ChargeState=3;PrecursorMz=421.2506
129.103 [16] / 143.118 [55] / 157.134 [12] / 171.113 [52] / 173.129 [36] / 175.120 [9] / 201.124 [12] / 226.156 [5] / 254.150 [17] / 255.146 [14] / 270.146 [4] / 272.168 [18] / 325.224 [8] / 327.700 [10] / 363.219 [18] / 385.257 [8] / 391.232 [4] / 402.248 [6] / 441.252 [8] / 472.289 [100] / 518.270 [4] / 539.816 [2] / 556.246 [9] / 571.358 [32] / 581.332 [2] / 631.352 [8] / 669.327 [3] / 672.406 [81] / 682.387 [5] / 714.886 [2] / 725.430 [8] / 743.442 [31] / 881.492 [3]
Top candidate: IAPVHLLNTQR (0.90)
Elemental formula: C56H96N18O15
Calculated mass: 1260.7303 Da
Precursor mass error: -0.2 ppm
Explained intensity: 7%
Bond coverage: 4 of 10
Protein: Erythrocyte membrane-associated antigen (PF3D7_0703500, Q8IC35)
Location: 1999-2009
Protein's organism: Plasmodium falciparum
Stretches of unproven order: I1-V4, H5-L6, N8-Q10
Assignments:
  175.120 y(1)
  518.270 y(4)
  631.352 y(5)
  881.492 y(7)
  441.252 y(7)++
  157.134 a(2)

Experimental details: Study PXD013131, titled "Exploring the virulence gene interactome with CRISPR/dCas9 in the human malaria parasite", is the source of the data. Species sampled: Plasmodium falciparum 3D7. Recorded for this sample: strain: 3D7. The digest was prepared with trypsin. Instrument used: Q Exactive HF-X. Fragmentation used: HCD.